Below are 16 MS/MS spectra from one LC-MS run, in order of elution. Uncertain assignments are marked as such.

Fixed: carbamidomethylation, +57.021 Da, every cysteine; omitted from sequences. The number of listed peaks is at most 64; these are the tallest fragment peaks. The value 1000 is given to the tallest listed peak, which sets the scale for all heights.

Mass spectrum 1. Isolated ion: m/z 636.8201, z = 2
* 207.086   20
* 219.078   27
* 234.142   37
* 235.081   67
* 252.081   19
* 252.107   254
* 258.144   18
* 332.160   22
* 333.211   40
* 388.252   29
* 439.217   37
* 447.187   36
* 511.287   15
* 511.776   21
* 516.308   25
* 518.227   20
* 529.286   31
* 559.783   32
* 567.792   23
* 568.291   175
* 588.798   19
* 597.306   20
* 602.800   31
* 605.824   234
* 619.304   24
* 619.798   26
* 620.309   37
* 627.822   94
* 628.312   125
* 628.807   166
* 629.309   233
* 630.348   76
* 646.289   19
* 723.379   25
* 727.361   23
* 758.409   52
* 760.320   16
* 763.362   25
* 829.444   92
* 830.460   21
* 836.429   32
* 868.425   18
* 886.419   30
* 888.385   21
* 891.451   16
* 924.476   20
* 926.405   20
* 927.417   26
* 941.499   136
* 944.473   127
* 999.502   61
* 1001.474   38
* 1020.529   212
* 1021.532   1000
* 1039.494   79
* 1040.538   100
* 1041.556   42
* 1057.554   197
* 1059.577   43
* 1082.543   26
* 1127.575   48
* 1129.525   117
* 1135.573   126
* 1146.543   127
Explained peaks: no assignments
Suggested sequence: unidentified
Precursor neutral mass: 1271.626 Da

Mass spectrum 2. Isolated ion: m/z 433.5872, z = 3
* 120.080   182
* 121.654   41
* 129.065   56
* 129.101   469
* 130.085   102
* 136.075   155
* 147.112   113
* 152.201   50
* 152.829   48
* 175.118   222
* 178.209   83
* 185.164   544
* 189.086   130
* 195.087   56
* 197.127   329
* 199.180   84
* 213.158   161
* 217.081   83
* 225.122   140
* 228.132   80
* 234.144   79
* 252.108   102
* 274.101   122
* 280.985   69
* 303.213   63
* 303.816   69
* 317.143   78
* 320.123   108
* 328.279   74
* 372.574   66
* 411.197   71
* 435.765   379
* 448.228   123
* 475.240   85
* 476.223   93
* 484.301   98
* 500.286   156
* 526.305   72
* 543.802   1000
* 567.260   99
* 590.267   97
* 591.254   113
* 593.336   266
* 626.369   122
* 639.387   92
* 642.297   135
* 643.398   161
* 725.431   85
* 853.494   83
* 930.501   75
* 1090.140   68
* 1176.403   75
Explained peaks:
- y1+, 175.118
- y6+, 643.398
- y9++, 435.765
- y10++, 500.286
- y11++, 543.802
- y12++, 593.336
- b2+, 213.158
- y4-NH3+, 484.301
- y6-NH3+, 626.369
- y9-NH3+, 853.494
- a2+, 185.164
- internal GA, 129.065
- internal SE-CO, 189.086
- internal SE, 217.081
- internal GAV, 228.132
- internal SEG, 274.101
Suggested sequence: IVSEGAVAAGIRR
Chance of being right: 98%
PTMs: none | Calculated mass: 1297.7466 Da | Explained intensity: 49% | Backbone bonds with an ion: 6 of 12 | Protein's organism: Flavobacterium johnsoniae | Precursor neutral mass: 1297.740 Da | Order taken from the database: G5-V7, A8-R12

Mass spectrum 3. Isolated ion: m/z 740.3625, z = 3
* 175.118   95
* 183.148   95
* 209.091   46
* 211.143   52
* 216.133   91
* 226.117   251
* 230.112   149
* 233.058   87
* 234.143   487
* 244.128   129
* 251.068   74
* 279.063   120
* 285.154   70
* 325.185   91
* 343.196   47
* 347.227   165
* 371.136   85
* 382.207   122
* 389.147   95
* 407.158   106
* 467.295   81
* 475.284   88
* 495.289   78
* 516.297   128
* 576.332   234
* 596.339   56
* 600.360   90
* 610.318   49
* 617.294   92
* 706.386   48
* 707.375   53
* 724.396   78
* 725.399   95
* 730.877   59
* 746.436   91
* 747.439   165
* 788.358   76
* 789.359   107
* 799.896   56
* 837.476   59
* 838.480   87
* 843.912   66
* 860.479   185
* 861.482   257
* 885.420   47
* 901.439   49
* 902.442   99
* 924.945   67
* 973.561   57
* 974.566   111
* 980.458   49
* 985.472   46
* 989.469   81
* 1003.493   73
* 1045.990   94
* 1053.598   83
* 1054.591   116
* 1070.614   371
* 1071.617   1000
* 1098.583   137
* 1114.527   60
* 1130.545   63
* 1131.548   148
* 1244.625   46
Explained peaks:
- y1+, 175.118
- y4+, 516.297
- y13++, 799.896
- y15++, 924.945
- y17++, 1045.990
- y16-NH3++, 980.458
- b2-NH3+, 226.117
Suggested sequence: KNQYSGWHAQQLFDQGRR
Chance of being right: 80%
Precursor neutral mass: 2218.066 Da

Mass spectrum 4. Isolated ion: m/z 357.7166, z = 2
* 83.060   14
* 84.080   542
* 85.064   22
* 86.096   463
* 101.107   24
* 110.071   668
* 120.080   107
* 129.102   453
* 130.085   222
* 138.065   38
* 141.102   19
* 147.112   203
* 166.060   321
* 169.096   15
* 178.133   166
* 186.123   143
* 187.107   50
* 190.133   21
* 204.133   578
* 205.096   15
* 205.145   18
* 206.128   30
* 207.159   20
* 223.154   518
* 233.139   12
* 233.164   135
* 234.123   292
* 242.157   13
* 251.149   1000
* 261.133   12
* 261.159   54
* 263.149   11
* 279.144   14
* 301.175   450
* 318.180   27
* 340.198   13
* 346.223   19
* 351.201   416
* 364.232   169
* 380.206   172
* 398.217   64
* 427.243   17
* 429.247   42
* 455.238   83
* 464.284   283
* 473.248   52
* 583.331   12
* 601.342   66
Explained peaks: no assignments
Suggested sequence: no reliable match
Precursor neutral mass: 713.419 Da

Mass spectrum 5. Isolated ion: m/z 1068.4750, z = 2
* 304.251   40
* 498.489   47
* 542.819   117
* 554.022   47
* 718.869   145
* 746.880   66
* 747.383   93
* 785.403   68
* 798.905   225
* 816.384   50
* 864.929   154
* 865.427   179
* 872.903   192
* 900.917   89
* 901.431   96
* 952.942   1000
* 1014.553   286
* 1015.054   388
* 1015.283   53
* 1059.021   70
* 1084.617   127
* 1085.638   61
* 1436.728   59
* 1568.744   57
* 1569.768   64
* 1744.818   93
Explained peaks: no assignments
Suggested sequence: unknown
Precursor neutral mass: 2134.935 Da

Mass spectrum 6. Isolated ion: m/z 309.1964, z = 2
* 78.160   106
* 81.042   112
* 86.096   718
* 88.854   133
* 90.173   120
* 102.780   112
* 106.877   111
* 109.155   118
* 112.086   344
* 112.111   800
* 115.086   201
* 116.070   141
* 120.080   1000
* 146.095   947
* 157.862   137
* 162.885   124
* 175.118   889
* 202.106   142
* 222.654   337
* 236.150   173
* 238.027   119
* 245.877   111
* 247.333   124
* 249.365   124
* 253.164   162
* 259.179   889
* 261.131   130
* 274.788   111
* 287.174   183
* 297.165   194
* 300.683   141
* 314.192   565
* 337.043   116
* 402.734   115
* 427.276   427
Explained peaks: no assignments
Suggested sequence: unidentified
Precursor neutral mass: 616.378 Da

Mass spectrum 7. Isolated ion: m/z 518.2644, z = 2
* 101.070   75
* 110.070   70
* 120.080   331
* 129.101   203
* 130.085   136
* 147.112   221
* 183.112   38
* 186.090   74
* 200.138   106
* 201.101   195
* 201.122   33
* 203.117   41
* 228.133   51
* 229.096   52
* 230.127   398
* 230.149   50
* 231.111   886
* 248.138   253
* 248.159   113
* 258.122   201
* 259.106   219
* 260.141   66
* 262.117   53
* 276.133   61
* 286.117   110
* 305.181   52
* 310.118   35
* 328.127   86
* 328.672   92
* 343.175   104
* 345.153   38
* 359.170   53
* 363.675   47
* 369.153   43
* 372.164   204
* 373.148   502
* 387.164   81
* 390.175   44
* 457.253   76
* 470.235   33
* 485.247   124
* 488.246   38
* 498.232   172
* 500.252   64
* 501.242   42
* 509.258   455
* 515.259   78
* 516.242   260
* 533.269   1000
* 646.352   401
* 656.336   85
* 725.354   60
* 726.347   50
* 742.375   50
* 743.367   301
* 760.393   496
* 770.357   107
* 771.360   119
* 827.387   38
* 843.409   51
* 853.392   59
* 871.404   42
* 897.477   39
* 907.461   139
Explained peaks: no assignments
Suggested sequence: none found
Precursor neutral mass: 1034.514 Da

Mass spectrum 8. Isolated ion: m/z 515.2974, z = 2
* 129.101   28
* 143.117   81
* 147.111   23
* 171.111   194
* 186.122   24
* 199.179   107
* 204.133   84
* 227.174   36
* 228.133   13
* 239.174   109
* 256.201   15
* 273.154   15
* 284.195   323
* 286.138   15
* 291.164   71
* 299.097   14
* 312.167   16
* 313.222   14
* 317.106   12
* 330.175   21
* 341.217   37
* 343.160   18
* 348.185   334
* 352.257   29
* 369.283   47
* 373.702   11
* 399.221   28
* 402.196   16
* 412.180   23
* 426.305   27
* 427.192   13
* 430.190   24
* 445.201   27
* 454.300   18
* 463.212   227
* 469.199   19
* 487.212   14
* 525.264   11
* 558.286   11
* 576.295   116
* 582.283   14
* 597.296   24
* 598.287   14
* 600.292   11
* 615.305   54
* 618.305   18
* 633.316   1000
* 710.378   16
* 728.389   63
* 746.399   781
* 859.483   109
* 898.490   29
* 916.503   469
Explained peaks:
- y1+, 147.111
- y5+, 576.295
- y8+, 916.503
- b2+, 227.174
- b4+, 454.300
- y1-H2O+, 129.101
- y5-H2O+, 558.286
- y8-H2O+, 898.490
- a2+, 199.179
- a4+, 426.305
Suggested sequence: ILINDEGKK
Chance of being right: 25%
Also possible: LPKAESLSGK, probability 10%
Precursor neutral mass: 1028.580 Da

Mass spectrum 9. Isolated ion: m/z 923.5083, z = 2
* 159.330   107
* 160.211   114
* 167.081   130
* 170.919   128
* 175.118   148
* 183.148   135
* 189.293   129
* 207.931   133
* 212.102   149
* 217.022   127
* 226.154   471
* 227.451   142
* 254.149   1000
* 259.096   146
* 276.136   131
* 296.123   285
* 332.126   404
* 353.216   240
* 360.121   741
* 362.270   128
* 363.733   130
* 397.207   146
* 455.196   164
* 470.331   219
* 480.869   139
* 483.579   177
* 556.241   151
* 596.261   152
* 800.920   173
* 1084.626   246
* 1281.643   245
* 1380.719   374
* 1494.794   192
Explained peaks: no assignments
Suggested sequence: unidentified
Precursor neutral mass: 1845.002 Da

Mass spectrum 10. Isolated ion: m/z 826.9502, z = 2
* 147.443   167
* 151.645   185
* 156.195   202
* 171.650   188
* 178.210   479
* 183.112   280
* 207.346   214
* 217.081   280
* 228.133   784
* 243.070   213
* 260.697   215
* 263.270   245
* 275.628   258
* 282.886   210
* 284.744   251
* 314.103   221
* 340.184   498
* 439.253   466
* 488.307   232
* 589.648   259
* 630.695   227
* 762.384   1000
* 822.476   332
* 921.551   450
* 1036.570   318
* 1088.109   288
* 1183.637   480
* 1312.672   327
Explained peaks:
- y7+, 822.476
- y8+, 921.551
- y9+, 1036.570
- y10+, 1183.637
- y11+, 1312.672
- b2+, 228.133
Suggested sequence: INLEFDVVGKYISR
Chance of being right: 90%
PTMs: none | Calculated mass: 1651.8934 Da | Explained intensity: 29% | Backbone bonds with an ion: 6 of 13 | Protein's organism: Flavobacterium johnsoniae | Precursor neutral mass: 1651.886 Da | Order taken from the database: I1-N2, V8-R14

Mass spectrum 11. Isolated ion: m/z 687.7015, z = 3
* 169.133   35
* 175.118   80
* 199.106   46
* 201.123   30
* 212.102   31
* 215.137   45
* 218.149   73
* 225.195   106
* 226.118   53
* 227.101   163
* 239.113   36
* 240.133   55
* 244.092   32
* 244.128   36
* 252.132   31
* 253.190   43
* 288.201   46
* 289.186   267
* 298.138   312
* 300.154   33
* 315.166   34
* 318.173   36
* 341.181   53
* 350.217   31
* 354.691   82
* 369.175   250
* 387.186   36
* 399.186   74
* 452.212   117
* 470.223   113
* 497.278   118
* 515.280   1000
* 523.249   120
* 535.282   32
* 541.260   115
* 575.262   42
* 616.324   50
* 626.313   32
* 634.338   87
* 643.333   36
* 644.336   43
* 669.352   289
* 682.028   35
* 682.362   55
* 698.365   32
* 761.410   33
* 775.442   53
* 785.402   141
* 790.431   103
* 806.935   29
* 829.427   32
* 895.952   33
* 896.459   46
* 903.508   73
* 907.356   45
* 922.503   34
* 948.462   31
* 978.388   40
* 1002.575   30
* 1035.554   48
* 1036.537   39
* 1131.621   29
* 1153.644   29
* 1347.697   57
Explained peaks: no assignments
Suggested sequence: unassigned
Precursor neutral mass: 2060.083 Da

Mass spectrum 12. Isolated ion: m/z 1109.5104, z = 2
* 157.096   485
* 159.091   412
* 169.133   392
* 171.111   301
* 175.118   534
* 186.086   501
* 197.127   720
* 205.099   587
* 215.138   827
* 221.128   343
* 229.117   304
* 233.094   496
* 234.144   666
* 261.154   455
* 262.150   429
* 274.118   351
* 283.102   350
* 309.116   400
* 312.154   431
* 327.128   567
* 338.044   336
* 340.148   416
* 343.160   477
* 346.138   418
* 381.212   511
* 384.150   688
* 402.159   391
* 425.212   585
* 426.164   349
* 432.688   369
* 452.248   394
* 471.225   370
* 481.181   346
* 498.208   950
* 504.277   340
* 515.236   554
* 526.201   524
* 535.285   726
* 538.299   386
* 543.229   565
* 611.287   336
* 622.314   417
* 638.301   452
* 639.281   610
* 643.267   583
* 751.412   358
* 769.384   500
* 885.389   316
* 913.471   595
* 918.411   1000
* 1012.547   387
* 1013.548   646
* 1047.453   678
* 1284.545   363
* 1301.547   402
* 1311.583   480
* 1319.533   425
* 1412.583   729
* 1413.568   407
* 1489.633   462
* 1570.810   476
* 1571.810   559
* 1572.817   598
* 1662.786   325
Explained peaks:
- y2+, 234.144
- y3+, 381.212
- y4+, 452.248
- y7+, 769.384
- b4+, 543.229
- y5-CH4SO+, 535.285
- b2-H2O+, 274.118
- b4-NH3+, 526.201
- b5-H2O+, 638.301
- b5-NH3+, 639.281
- b10-NH3+, 1319.533
- b12-NH3+, 1489.633
- a4+, 515.236
- immonium W, 159.091
Suggested sequence: QYNHIYTWDDLGIM[Oxidation]AFSK
Chance of being right: 85%
PTMs: oxidation on M14 | Calculated mass: 2217.0201 Da | Explained intensity: 23% | Backbone bonds with an ion: 5 of 17 | Protein's organism: Flavobacterium johnsoniae | Precursor neutral mass: 2217.006 Da | Order taken from the database: Q1-H4, I5-L11, G12-M14, S17-K18

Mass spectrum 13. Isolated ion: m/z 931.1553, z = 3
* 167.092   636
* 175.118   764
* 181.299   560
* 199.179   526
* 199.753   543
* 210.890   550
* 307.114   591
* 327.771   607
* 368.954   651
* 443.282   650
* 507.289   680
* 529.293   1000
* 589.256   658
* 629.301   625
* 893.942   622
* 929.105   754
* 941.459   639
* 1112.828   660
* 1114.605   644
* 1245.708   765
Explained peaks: no assignments
Suggested sequence: unassigned
Precursor neutral mass: 2790.444 Da

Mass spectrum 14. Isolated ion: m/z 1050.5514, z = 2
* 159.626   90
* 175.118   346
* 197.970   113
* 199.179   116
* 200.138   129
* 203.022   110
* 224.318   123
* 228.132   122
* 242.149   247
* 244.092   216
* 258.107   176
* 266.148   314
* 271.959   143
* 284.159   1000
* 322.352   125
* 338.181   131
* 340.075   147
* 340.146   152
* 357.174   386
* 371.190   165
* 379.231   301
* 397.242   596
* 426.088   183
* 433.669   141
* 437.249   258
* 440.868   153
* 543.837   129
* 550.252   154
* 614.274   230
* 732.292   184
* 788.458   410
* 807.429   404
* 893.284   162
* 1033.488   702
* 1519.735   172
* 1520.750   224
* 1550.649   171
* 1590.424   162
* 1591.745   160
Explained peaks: no assignments
Suggested sequence: unidentified
Precursor neutral mass: 2099.088 Da

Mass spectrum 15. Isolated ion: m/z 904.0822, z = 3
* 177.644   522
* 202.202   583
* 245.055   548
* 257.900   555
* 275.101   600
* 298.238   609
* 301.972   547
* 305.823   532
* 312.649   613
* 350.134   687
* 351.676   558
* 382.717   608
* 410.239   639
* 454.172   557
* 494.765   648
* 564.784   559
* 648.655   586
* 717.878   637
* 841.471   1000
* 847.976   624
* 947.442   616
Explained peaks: no assignments
Suggested sequence: unassigned
Precursor neutral mass: 2709.225 Da

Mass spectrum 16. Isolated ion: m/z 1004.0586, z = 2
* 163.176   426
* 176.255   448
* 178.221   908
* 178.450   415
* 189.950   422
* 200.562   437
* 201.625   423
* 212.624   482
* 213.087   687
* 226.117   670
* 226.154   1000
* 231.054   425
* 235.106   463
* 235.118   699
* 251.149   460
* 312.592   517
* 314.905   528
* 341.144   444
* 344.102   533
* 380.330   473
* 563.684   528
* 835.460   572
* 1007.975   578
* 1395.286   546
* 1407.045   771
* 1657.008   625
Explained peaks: no assignments
Suggested sequence: not identified
Precursor neutral mass: 2006.103 Da

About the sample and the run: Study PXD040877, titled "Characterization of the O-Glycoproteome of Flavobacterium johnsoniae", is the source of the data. The origin of the sample is Flavobacterium johnsoniae UW101. Cells fractionated into membrane, soluble and culture fluid; SDS-PAGE, 12 gel bands excised, in-gel trypsin digestion; label-free LC-MS/MS on Orbitrap Fusion Lumos. Sample details: strain: UW101; material: soluble fraction; extract: SDS-PAGE gel bands, trypsin digest. The proteins were cleaved with trypsin. The mass spectrometer used for acquisition was Orbitrap Fusion Lumos.